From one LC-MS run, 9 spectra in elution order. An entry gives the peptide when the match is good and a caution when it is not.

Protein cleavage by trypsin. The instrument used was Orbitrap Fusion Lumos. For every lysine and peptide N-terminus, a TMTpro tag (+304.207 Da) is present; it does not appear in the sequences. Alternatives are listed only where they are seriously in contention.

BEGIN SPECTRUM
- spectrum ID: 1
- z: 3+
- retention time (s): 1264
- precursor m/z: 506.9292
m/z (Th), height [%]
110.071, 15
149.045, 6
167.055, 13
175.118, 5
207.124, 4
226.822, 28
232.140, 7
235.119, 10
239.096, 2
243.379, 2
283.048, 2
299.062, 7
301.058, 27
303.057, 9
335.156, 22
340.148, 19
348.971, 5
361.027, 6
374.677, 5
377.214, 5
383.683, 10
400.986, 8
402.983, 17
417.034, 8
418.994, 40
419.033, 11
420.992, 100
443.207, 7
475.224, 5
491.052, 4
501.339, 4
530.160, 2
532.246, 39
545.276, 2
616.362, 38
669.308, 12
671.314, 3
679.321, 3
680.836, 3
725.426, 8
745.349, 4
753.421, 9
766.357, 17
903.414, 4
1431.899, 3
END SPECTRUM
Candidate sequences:
* PVDHPHGGGEGR - 0.99
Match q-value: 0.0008
Neutral mass: 1517.766 Da
Specificity: one end was not made by the enzyme
Peak identities: imm H 110.071; y1 175.118; y2 232.140; y7++ 335.156; y8-H2O++ 374.677; b4++ 377.214; y8++ 383.683; y9-H2O++ 443.207; y5 475.224; b2 501.339; y6 532.246; b3 616.362; y7 669.308; a4 725.426; b4 753.421; y8 766.357; y9 903.414

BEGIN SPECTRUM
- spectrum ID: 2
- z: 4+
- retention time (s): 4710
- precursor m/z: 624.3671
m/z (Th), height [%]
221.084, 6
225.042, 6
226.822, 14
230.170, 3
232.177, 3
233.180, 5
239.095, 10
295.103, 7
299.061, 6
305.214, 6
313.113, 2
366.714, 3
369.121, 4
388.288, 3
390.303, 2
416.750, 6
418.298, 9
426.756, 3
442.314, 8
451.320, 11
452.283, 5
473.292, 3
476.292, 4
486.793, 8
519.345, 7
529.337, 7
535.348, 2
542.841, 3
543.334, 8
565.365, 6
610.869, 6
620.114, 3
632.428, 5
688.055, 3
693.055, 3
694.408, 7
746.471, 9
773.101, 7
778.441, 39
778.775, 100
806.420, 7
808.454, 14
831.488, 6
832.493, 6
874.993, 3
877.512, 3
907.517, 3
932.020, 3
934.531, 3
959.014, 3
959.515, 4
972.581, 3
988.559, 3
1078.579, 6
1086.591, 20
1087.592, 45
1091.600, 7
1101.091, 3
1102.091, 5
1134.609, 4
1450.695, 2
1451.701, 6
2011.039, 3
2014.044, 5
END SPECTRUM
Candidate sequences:
* ITLNMGVGEAIADKK plus a sodium ion in place of a proton (+21.982 Da), site not determined - 0.90
Neutral mass: 2493.439 Da
Peak identities: cleaved tag 305.214; a1 390.303; b1 418.298; y2++ 442.314; y1 451.320; b2 519.345; y4++ 535.348; precursor-NH3++++ 620.114; b3 632.428; y14+++ 693.055; y7-NH3++ 694.408; b4 746.471; y11++ 874.993; b5 877.512; y12++ 932.020; b6 934.531; y13++ 988.559

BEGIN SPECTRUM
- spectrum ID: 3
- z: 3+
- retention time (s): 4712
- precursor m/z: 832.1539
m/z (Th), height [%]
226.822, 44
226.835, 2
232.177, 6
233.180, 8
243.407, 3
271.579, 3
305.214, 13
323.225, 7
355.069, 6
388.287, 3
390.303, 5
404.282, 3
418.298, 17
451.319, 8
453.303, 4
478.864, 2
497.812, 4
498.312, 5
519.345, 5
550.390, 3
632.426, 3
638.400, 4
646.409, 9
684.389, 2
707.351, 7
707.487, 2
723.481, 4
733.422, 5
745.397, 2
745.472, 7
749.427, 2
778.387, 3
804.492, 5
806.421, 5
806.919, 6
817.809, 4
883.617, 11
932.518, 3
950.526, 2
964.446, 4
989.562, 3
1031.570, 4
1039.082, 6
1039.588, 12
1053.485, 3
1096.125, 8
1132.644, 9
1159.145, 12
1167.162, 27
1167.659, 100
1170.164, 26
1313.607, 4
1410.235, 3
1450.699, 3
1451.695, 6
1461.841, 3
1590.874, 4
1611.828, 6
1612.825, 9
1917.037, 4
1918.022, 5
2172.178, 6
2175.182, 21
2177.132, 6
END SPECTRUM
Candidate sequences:
* ITLNMGVGEAIADKK with a sodium ion in place of a proton (+21.982 Da) (unlocalised) - 0.40
Neutral mass: 2493.440 Da
Peak identities: cleaved tag 305.214; a1 390.303; b1 418.298; y1 451.319; b2 519.345; b3 632.426; y6++ 638.400; y2 883.617; y14++ 1039.082; y14++ isotope 1039.588; y8 1461.841; b13 1611.828; b13 isotope 1612.825

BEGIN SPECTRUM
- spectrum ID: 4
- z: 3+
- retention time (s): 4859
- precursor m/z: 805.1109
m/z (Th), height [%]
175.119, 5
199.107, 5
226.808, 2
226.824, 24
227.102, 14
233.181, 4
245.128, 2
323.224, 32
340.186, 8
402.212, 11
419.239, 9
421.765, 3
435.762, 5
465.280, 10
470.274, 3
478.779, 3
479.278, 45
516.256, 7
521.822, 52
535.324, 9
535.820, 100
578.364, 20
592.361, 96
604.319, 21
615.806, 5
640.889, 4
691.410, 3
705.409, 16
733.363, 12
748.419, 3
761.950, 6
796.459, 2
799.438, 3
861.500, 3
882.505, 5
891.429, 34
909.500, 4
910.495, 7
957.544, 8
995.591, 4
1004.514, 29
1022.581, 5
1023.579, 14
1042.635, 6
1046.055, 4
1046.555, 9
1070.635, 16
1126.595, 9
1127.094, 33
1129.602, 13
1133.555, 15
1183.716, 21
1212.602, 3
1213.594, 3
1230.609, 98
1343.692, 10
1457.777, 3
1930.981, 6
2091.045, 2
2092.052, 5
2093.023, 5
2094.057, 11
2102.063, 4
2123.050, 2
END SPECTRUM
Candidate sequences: none found
Neutral mass: 2412.311 Da

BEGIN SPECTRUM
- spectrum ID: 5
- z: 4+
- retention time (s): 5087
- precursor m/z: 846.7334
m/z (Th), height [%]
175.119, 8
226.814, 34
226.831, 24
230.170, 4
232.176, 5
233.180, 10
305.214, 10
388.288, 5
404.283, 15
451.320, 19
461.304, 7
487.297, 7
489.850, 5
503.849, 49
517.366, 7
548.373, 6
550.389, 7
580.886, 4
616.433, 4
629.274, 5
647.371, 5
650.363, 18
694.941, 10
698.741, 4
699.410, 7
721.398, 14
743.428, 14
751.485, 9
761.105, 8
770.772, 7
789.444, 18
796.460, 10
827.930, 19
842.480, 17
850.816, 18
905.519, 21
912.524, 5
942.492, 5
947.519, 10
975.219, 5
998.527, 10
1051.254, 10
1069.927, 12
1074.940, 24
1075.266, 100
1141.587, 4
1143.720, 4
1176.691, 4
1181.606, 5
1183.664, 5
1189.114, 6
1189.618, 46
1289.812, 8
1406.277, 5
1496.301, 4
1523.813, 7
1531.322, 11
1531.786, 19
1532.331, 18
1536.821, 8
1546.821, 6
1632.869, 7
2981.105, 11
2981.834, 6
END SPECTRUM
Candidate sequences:
* GVLKPGVELVEPTSGNTGIALAYVAAAR and a sodium ion in place of a proton (+21.982 Da), position not fixed by the fragments - 0.40
Neutral mass: 3382.904 Da
Peak identities: y1 175.119; cleaved tag 305.214; b2 461.304; y5 487.297; b4++ 503.849; b6++ 580.886; y6 650.363; b8++ 694.941; y7 721.398; b9++ 751.485; precursor-NH3++++ 842.480; y9 905.519; y26+++ 975.219; y20++ 998.527; b18++ 1183.664; y24++ 1189.618; y17 1632.869

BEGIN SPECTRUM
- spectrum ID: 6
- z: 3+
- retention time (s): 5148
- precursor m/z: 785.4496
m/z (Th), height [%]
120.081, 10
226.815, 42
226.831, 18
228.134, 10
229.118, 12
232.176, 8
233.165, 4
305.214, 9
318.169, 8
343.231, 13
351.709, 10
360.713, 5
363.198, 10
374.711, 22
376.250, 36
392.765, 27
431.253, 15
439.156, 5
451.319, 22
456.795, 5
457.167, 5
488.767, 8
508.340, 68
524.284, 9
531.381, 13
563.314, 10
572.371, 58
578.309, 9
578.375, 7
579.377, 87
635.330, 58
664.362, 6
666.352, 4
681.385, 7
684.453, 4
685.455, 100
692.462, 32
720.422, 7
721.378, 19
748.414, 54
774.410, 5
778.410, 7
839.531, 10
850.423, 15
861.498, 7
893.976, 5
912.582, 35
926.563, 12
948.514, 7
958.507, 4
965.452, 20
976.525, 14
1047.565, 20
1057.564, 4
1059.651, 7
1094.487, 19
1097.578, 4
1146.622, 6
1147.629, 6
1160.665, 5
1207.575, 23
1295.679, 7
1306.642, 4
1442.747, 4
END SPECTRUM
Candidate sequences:
* APVIVQFSN[Ammonia-loss]GGASFIAGK - 0.70
Neutral mass: 2353.327 Da
Peak identities: imm F 120.081; int VQ 228.134; cleaved tag 305.214; b1 376.250; y1 451.319; y2 508.340; b3 572.371; y3 579.377; b4 685.455; y4 692.462; y5 839.531; b6 912.582; y6 926.563; b7 1059.651; y11 1295.679; y12 1442.747

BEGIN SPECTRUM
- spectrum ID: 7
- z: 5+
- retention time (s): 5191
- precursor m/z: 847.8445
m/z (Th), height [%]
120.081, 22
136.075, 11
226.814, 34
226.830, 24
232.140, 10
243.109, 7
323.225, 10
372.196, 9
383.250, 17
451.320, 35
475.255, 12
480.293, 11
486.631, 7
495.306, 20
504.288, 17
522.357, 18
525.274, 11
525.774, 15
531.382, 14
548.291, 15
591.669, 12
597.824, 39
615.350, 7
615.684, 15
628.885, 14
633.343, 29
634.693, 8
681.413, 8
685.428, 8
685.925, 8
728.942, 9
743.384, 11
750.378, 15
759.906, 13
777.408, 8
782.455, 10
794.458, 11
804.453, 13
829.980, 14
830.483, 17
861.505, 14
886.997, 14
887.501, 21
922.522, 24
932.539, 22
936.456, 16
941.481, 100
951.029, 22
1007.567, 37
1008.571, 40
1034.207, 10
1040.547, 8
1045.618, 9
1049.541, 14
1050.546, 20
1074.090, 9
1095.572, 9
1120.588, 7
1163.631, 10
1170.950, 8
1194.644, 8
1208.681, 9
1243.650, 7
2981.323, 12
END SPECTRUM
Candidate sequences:
* HDKPGILSMANAGPNTNGSQFFVTTVPTPWLDGR selected as M+1 - 0.55
* HDKPGILSMANAGPNTN[Deamidated]GSQFFVTTVPTPWLDGR - 0.30
* HDKPGILSMANAGPN[Deamidated]TNGSQFFVTTVPTPWLDGR - 0.05
A deamidated peptide is hard to tell from a heavier isotope of the unmodified one.
Protein match: Peptidyl-prolyl cis-trans isomerase (ppiA, Q6MRB4)
Organism: Bdellovibrio bacteriovorus
Neutral mass: 4234.186 Da (M+1 peak)
Peak identities under the best match: imm F 120.081; y2 232.140; int NAG 243.109; y6++ 372.196; b3++ 495.306; b11+++ 591.669; b12+++ 615.350; b12+++ isotope 615.684; b6++ 628.885; b7++ 685.428; b7++ isotope 685.925; b8++ 728.942; y6 743.384; b9++ 794.458; b10++ 829.980; b10++ isotope 830.483; b11++ 886.997; b11++ isotope 887.501; b12++ 922.522; y8 941.481; b13++ 951.029; y9 1040.547

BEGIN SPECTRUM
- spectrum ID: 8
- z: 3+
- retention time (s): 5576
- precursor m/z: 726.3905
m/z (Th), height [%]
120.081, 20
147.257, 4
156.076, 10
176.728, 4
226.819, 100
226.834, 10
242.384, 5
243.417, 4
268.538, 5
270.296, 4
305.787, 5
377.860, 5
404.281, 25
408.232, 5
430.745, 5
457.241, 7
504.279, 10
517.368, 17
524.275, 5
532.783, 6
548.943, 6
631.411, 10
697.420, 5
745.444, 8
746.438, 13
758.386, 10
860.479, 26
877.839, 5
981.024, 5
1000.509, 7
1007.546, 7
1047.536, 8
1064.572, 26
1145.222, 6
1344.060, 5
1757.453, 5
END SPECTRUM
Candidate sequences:
* VINDNFGIIEGLMTTVH - 0.99
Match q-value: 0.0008
Neutral mass: 2176.150 Da
Specificity: one end was not made by the enzyme
Peak identities: imm F 120.081; y1 156.076; b1 404.281; y4 457.241; b2 517.368; b3 631.411; b4 746.438; y7 758.386; b5 860.479; y9 1000.509; b6 1007.546; b7-NH3 1047.536; b7 1064.572

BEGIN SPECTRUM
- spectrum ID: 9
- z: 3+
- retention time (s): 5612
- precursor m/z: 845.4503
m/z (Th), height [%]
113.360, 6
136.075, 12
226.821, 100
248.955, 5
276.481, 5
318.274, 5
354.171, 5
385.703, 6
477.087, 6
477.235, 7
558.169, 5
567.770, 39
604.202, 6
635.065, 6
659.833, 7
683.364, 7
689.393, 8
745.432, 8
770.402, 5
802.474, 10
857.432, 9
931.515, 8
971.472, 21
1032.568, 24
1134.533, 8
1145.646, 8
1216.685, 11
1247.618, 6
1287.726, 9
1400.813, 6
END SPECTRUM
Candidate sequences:
* ASYGSSNYIAAITQ[Deamidated]LAQTTLR - 0.98
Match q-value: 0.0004
Protein match: Putative membrane protein with protease subunit (Bd2675, Q6MJU3)
Organism: Bdellovibrio bacteriovorus
Neutral mass: 2533.329 Da
Peak identities: imm Y 136.075; b4 683.364; y6 689.393; b5 770.402; y7 802.474; b6 857.432; y8 931.515; b7 971.472; y9 1032.568; b8 1134.533; y10 1145.646; y11 1216.685; b9 1247.618; y12 1287.726; y13 1400.813